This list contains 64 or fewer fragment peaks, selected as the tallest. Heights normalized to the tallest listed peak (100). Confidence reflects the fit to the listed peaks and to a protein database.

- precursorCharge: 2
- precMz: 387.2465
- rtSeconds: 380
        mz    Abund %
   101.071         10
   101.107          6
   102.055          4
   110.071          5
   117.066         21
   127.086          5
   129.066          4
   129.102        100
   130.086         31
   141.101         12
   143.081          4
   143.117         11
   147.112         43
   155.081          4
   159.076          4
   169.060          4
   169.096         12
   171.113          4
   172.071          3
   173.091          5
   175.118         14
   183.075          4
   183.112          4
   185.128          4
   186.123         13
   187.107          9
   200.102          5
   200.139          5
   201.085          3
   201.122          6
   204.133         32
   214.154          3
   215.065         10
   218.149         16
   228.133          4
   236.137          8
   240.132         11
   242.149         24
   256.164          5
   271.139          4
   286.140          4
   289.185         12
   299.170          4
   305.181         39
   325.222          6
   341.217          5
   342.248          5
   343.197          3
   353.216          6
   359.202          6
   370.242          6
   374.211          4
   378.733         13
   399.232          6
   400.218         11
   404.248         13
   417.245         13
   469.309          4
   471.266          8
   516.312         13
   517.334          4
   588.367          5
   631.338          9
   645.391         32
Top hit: KGAIVTGK
Posterior probability: 99%
Modified residues: none
Monoisotopic mass: 772.4807 Da
Error: -2.9 ppm
Share of listed intensity explained: 58%
Bond coverage: 7 of 7
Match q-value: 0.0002
Measured neutral mass: 772.478 Da
Residues the ladder does not order: none
Peak annotations: {"y1-H2O": 129.102, "y1": 147.112, "y3": 305.181, "y2": 204.133, "y7": 645.391, "y1-NH3": 130.086, "internal GAI": 242.149, "y4": 404.248, "b2": 186.123, "prec-NH3^2": 378.733, "b2-NH3": 169.096, "b3-NH3": 240.132, "y2-NH3": 187.107, "b4-NH3": 353.216, "a1": 101.107, "b4": 370.242, "a4": 342.248, "y6": 588.367, "internal GAIV": 341.217, "b5": 469.309, "y5": 517.334}

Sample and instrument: Digestion was done with trypsin. Acquisition details: instrument Q Exactive HF, fragmentation HCD.